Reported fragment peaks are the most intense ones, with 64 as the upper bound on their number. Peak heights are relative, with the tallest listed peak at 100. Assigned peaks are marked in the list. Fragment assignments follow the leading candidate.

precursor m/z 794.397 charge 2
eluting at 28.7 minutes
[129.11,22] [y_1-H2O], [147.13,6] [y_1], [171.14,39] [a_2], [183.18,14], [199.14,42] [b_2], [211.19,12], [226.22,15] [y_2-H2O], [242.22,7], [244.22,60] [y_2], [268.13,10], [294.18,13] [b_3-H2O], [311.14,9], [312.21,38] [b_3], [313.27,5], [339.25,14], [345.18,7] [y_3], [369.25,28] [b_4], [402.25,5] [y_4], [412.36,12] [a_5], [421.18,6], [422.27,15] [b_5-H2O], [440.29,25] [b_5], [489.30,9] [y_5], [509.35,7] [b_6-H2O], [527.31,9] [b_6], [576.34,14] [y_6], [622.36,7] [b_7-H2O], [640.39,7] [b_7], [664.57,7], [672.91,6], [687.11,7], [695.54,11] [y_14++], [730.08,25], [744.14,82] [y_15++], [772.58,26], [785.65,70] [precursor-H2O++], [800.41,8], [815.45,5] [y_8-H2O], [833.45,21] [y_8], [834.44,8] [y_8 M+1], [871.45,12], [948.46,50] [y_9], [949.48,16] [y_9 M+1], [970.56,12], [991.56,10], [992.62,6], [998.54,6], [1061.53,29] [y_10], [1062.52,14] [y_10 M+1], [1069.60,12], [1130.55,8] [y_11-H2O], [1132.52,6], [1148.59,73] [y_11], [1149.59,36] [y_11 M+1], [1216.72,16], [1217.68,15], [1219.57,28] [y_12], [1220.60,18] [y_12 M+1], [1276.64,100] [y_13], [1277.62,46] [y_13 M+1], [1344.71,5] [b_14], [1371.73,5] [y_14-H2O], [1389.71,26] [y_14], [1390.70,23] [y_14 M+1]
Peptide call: TPLGASLDEQSSGTPK
Assignment confidence: near certain, 99%
Close rivals: none
Chemical formula: C66H110N18O27; Theoretical neutral mass: 1586.7788 Da; Bonds covered: 14 of 15; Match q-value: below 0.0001; Protein: Protein ITPRID2 (Itprid2, Q922B9); Protein positions: 85-100; Species: Mus musculus; Order taken from the database: E9-Q10

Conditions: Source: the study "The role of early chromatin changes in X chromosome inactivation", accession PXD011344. The sample was taken from Mus musculus. Experimental condition: strain: TX1072 female embryonic stem cell line or derived clone; material: embryonic stem cell nuclear extract; extract: anti-FLAG immunoprecipitation, on-bead digest. The protein sample was treated with trypsin for digestion. Instrument and fragmentation method: Orbitrap Fusion, HCD. The fragment scans are low resolution (about ±0.5 m/z).